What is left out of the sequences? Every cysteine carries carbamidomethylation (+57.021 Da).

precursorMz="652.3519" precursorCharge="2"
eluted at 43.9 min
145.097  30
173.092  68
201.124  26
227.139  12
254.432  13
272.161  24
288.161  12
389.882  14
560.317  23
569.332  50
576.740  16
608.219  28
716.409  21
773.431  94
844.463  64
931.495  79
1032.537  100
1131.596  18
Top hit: TAVTSAGGVSQGLR 0.99
Modifications: none
Share of listed intensity explained: 76%
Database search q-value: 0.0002
From protein: CAHS15 (RvY_16825-1, A0A1D1W0X5)
Location: 218-231
Organism: Ramazzottius varieornatus
Order not shown by the fragments: T1-A2, G8-V9, S10-R14
Assigned peaks:
| m/z | ion |
|---|---|
| 145.10 | a2 |
| 173.09 | b2 |
| 201.12 | internal VT |
| 272.16 | b3 |
| 560.32 | y5 |
| 716.41 | y7 |
| 773.43 | y8 |
| 844.46 | y9 |
| 931.50 | y10 |
| 1032.54 | y11 |

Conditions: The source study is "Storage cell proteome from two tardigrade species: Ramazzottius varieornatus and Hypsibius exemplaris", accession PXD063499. Species listed for the study: Ramazzottius varieornatus and Hypsibius exemplaris. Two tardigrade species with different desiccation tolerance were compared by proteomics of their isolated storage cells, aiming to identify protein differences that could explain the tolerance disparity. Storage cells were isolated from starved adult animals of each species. Proteolysis: trypsin. MS/MS on Orbitrap Exploris 480, fragmentation by HCD.